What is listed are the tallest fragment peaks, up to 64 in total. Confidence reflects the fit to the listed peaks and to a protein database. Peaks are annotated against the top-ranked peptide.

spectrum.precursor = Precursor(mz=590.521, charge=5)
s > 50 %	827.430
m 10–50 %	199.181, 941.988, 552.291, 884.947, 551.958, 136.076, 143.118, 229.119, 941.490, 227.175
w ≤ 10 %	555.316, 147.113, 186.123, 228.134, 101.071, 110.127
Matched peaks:
m/z 147.113: y1
m/z 827.430: y14++
m/z 551.958: y14+++
m/z 884.947: y15++
m/z 941.490: y16++
m/z 227.175: b2
m/z 555.316: b5
m/z 199.181: a2
m/z 228.134: internal-GGI
m/z 229.119: internal-ID
m/z 101.071: Imm-Q
m/z 136.076: Imm-Y
m/z 552.291: y14+++ isotope
Rank 1: LLEAQIATGGIIDPEESHRLPVEVAYK (prob. 60%)
Precursor neutral mass: 2947.569 Da

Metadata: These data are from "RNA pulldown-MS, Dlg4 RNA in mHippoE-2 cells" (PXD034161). Sampled organism(s): Mus musculus. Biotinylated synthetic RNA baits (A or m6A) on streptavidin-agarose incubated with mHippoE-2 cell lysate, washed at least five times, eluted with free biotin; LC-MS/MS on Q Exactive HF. Sample conditions: strain: mHippoE-2; material: hippocampal cell line lysate; extract: RNA pulldown, streptavidin-agarose, biotin elution. The digestion used trypsin. Spectra were acquired on Q Exactive HF.